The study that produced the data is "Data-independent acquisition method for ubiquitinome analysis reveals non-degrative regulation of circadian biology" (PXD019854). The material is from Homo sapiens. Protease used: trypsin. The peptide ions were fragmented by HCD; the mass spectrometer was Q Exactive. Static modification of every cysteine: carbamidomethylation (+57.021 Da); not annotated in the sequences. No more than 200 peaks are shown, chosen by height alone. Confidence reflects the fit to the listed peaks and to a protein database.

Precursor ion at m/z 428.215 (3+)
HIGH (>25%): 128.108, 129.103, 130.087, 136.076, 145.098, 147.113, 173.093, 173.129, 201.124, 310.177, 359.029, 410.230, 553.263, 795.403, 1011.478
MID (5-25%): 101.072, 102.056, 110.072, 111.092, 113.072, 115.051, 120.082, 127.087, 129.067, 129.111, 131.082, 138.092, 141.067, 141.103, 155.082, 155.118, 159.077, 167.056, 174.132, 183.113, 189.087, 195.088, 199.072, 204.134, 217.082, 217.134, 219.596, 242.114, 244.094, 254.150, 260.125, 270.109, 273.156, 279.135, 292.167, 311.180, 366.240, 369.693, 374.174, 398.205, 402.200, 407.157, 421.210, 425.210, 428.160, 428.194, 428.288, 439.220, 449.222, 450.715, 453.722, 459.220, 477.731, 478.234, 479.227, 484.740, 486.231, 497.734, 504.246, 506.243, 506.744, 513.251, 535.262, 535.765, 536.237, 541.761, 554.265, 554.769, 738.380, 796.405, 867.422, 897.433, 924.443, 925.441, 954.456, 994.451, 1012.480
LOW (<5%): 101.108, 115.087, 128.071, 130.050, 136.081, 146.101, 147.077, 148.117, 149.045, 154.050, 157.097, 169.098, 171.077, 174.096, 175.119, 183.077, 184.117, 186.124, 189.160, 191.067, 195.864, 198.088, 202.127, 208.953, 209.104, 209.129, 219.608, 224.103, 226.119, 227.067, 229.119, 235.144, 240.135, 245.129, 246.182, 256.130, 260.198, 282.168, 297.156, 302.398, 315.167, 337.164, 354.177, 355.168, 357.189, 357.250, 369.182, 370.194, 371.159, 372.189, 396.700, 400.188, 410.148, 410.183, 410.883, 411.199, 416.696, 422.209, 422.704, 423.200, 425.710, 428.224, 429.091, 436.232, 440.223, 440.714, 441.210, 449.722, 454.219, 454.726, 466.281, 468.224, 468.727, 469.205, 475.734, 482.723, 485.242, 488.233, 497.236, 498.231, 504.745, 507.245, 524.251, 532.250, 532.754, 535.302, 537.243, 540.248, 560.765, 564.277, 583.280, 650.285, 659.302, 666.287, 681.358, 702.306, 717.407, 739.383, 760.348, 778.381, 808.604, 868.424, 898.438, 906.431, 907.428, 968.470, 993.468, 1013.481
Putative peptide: VTASEK[GG]NEYK
How sure: 99%
PTMs: a diglycine remnant of ubiquitin on K6 | Intensity explained: 43% | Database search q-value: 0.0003 | Precursor neutral mass: 1281.623 Da | Order not shown by the fragments: V1-T2
Fragment annotation: 101.11: immonium K, 102.06: immonium E, 129.10: y1-H2O, 130.09: y1-NH3, 136.08: immonium Y, 147.08: y2-NH3(2+), 147.11: y1, 148.12: y1 M+1, 173.13: a2, 174.13: a2 M+1, 183.11: b2-H2O, 184.12: b2-H2O M+1, 201.12: b2, 202.13: b2 M+1, 242.11: int(TAS-H2O), 254.15: b3-H2O, 260.13: int(TAS), 292.17: y2-H2O, 310.18: y2, 311.18: y2 M+1, 398.21: y5(2+), 407.16: int(NEY), 421.21: y3-H2O, 422.21: y3-H2O M+1, 439.22: y3, 440.22: y3 M+1, 441.21: int(SEK[GG]-H2O), 453.72: y6-H2O(2+), 459.22: int(SEK[GG]), 468.22: int(EK[GG]N-H2O), 486.23: int(EK[GG]N), 488.23: b5, 497.24: y7-H2O(2+), 497.73: y7-NH3(2+), 506.24: y7(2+), 506.74: y7(2+) M+1, 507.25: y7(2+) M+2, 536.24: y4-NH3, 537.24: y4-NH3 M+1, 541.76: y8(2+), 553.26: y4, 554.27: y4 M+1, 583.28: y9-H2O(2+), 778.38: y5-NH3, 795.40: y5, 796.41: y5 M+1, 906.43: y6-H2O, 907.43: y6-H2O M+1, 924.44: y6, 925.44: y6 M+1, 993.47: y7-H2O, 994.45: y7-NH3, 1011.48: y7, 1012.48: y7 M+1, 1013.48: y7 M+2